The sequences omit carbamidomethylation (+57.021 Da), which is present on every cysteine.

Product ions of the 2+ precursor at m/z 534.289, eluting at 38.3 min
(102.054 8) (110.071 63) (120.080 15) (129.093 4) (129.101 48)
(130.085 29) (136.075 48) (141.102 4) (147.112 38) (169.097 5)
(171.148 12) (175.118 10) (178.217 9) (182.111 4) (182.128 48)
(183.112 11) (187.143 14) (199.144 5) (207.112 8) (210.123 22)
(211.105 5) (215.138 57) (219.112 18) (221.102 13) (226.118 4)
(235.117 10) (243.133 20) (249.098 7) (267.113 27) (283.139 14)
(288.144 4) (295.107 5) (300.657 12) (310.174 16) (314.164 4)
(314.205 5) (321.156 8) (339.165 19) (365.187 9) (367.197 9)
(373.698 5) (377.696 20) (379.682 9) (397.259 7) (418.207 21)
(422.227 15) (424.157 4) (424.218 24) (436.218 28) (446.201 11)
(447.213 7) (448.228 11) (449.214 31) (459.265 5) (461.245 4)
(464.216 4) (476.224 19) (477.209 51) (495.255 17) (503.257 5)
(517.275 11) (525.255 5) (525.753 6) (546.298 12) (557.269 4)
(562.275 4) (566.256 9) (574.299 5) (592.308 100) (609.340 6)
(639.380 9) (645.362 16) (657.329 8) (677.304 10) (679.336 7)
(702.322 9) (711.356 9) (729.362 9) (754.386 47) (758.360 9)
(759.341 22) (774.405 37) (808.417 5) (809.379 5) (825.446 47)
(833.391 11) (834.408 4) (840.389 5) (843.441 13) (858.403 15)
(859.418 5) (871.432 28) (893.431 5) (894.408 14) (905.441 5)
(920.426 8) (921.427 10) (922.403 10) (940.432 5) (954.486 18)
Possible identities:
  IEADLEHLK [fairly confident]
Calculated mass: 1066.5659 Da
Matched intensity: 23%
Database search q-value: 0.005
Measured neutral mass: 1066.563 Da
Order not shown by the fragments: A3-D4, L5-E6, H7-L8
Explained peaks: 147.112 y1 | 397.259 y3 | 639.380 y5 | 825.446 y7 | 954.486 y8 | 243.133 b2 | 129.101 y1-H2O | 130.085 y1-NH3 | 808.417 y7-NH3 | 215.138 a2 | 102.054 imm(E) | 110.071 imm(H)

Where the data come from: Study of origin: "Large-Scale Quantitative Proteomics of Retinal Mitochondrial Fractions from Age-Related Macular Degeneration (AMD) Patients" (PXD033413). This one is from Homo sapiens. The sample: material: retinal pigment epithelium, organelle-enriched fraction; clinical group: no AMD (Minnesota Grading System stage 1). Digestion of the proteins employed trypsin. The instrument in this experiment was Orbitrap Fusion Lumos.